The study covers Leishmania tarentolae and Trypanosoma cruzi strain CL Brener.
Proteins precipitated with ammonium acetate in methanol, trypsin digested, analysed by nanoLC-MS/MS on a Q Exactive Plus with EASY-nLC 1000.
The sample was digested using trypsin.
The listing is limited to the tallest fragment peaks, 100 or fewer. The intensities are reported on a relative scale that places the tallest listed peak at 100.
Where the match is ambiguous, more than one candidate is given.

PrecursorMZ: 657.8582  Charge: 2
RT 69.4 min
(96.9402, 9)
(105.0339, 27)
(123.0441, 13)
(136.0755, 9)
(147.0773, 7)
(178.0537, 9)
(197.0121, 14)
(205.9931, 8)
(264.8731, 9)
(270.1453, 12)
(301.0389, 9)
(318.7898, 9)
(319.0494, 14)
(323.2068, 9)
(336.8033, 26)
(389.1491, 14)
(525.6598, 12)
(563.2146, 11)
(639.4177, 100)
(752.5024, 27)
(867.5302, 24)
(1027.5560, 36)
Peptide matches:
  SSIC[Carbamidomethyl]DIPPKGLK (prob. 0.90)
Modified residues: carbamidomethylation on C4; Chemical formula: C57H99N15O18S; Calculated monoisotopic mass: 1313.7013 Da; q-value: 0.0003; Precursor neutral mass: 1313.702 Da
Explained peaks: {"147.0773": "a_2+", "270.1453": "b_3-H2O+", "323.2068": "int. PPK", "389.1491": "int. IC[Carbamidomethyl]D", "563.2146": "b_5+", "639.4177": "y_6+", "752.5024": "y_7+", "867.5302": "y_8+", "1027.5560": "y_9+"}